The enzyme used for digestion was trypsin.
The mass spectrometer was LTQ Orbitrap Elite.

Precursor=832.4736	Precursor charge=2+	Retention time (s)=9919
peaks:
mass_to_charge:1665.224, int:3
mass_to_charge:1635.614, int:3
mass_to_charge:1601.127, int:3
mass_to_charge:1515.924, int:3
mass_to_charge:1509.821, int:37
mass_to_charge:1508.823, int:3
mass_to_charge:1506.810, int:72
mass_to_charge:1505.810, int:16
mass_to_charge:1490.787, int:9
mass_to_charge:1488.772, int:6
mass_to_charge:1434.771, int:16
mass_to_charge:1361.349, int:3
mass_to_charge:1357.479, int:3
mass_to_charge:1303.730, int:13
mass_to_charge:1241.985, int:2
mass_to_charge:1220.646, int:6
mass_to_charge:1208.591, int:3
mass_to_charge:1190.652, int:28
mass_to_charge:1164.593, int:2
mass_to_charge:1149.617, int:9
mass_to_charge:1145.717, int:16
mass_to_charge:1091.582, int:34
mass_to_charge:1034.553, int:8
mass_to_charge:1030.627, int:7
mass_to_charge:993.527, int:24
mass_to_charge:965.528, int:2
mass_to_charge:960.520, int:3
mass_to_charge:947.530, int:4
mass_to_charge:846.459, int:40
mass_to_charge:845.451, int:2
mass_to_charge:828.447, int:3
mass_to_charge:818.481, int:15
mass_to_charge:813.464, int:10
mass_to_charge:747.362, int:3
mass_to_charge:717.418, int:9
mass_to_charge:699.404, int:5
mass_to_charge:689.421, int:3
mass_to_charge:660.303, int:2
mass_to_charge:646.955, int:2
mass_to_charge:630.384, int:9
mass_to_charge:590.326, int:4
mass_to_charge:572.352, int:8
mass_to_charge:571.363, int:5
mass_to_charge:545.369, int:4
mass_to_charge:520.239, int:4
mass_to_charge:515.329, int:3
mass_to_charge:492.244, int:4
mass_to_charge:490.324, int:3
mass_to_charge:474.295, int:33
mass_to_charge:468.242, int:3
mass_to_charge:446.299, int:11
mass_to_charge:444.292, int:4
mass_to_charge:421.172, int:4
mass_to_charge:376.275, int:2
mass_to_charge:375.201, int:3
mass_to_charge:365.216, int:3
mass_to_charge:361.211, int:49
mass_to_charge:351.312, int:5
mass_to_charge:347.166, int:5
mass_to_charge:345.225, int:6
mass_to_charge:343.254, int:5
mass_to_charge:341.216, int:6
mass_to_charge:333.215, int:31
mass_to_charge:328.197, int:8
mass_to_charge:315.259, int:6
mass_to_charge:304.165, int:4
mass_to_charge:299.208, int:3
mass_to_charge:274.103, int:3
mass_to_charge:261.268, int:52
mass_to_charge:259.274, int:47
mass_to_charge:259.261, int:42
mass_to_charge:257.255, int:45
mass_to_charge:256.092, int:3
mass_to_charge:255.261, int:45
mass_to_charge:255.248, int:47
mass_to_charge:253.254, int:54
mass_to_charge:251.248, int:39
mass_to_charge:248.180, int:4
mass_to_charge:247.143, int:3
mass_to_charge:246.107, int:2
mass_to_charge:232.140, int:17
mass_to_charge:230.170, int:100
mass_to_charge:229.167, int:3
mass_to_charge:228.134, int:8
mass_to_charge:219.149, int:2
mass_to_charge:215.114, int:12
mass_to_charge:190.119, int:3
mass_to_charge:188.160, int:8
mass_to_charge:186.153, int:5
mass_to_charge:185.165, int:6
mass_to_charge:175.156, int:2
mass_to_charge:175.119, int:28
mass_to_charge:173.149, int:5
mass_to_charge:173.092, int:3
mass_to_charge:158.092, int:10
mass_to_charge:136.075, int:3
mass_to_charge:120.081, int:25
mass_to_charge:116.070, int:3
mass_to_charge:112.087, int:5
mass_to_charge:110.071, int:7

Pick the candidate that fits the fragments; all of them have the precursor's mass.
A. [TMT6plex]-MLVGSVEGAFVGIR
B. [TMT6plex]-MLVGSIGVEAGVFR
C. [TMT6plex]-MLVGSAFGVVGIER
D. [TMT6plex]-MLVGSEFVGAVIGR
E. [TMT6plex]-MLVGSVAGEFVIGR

(D)

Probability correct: 99%
Interpreted peaks:
ion	m/z
imm R-NH3	112.09
imm F	120.08
y(1)-NH3	158.09
y(1)	175.12
y(2)-NH3	215.11
VGA internal	228.13
tag ion	230.17
y(2)	232.14
GSE-H2O internal	256.09
GSE internal	274.10
FVG internal	304.17
y(3)-NH3	328.20
a(1)	333.22
GAVI internal	341.22
y(3)	345.23
b(1)	361.21
FVGA internal	375.20
GSEF internal	421.17
y(4)	444.29
a(2)	446.30
b(2)	474.30
y(5)	515.33
a(3)	545.37
y(6)	572.35
b(4)	630.38
a(5)	689.42
b(5)-H2O	699.40
b(5)	717.42
y(8)	818.48
b(6)-H2O	828.45
b(6)	846.46
y(9)	947.53
a(7)	965.53
b(7)	993.53
y(10)	1034.55
y(11)	1091.58
b(9)	1149.62
y(12)	1190.65
b(10)	1220.65
y(13)	1303.73